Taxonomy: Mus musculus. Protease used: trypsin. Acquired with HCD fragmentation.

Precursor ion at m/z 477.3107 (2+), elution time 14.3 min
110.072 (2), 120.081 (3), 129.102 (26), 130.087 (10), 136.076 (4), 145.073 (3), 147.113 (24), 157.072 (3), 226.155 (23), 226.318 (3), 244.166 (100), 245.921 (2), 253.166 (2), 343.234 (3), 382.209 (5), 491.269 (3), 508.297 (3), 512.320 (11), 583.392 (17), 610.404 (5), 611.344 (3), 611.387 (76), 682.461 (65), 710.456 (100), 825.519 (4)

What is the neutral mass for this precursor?
Computed: 952.607 Da. Method: (m/z − 1.00728) × 2.

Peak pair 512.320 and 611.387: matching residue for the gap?
The residue matching the gap of 99.067 is valine (V), residue mass 99.068.

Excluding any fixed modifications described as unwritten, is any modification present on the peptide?
The answer is no.

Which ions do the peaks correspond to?
y1: 147.113
y2: 244.166
y3: 343.234
b4: 512.320
b5: 611.387
b6: 710.456
y1-H2O: 129.102
y1-NH3: 130.087
y2-H2O: 226.155
b2-NH3: 253.166
b3-NH3: 382.209
a5: 583.392
a6: 682.461

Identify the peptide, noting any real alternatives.
LRELVVPK (prob. 0.99)